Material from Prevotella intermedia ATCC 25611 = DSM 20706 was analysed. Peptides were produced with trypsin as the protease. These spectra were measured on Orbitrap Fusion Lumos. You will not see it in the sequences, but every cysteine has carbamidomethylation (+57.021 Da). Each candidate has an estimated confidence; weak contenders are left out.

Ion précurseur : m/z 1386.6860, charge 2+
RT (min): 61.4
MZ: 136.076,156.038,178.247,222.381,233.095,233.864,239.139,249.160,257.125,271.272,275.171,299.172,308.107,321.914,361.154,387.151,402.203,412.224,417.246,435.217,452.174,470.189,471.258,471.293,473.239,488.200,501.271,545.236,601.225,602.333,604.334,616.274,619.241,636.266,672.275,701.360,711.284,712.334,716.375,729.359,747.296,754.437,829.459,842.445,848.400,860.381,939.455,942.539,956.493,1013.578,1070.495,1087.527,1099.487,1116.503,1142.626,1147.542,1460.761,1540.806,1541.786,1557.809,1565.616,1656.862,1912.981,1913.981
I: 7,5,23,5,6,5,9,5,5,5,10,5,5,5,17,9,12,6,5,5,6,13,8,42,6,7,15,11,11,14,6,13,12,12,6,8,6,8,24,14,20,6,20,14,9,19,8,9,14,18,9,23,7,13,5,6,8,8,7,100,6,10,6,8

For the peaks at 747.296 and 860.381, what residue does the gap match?
It works out to 113.085, which fits leucine or isoleucine (L/I) (residue mass 113.084).

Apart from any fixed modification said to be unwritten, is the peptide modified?
Yes, this peptide carries deamidation on N1.

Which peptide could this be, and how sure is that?
N[Deamidated]DGVTMQIGQAVPGFNEALLNMPVGAK (confidence 0.98)

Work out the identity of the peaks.
275.171  y(3) +GAK
471.293  y(5) +PV
602.333  y(6) +M
716.375  y(7) +N
829.459  y(8) +L
942.539  y(9) +L
1013.578  y(10) +A
1142.626  y(11) +E
1460.761  y(14) +GFN
1557.809  y(15) +P
1656.862  y(16) +V
1912.981  y(19) +GQA
387.151  b(4)
488.200  b(5) +T
619.241  b(6) +M
747.296  b(7) +Q
860.381  b(8) +I
1116.503  b(11) +GQA
470.189  b(5)-H2O
601.225  b(6)-H2O
233.095  internal TM
257.125  internal GQA
299.172  internal QIG
361.154  internal TMQ
545.236  internal PGFNE
616.274  internal PGFNEA
1913.981  y(19) iso1

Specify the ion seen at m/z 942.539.
It is y(9) at m/z 942.539: the last 9 residues (LLNMPVGAK), charge 1+.